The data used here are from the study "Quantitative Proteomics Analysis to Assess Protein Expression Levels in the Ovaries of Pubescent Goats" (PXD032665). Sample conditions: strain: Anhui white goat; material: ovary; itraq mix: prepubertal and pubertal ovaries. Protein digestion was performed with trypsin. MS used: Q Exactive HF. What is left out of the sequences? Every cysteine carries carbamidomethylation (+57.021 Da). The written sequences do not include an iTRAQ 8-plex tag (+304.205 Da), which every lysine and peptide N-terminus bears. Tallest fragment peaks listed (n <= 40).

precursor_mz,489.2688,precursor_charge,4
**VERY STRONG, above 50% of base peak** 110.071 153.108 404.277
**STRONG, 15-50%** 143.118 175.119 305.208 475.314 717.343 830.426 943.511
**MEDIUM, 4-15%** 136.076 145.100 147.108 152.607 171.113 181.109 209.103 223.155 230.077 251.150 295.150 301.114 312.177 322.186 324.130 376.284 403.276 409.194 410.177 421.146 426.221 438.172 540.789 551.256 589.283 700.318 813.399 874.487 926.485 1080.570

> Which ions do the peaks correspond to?
175.119 (y(1) +R) | 312.177 (y(2) +H) | 426.221 (y(3) +N) | 589.283 (y(4) +Y) | 295.150 (y(4)(2+)) | 717.343 (y(5) +Q) | 830.426 (y(6) +L) | 943.511 (y(7) +L) | 1080.570 (y(8) +H) | 540.789 (y(8)(2+)) | 404.277 (b(1) +V) | 475.314 (b(2) +A) | 874.487 (b(6)) | 409.194 (y(3)-17) | 700.318 (y(5)-17) | 813.399 (y(6)-17) | 926.485 (y(7)-17) | 376.284 (a(1)) | 143.118 (internal-AV-28) | 171.113 (internal-AV) | 181.109 (internal-AH-28) | 209.103 (internal-AH) | 223.155 (internal-HL-28) | 230.077 (internal-ND) | 251.150 (internal-HL) | 301.114 (internal-NDA) | 322.186 (internal-AHL) | 324.130 (internal-DAH) | 438.172 (internal-NDAH) | 110.071 (imm H) | 136.076 (imm Y)

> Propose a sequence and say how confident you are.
{"VAVNDAHLLQYNHR": "firm"}

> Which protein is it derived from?
Galectin (A0A8C2P9C9), residues 323 to 336 (not unique: other genes encoding it, 3).

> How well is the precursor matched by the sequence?
Against the calculated m/z of 489.2695, the error is -1.4 ppm.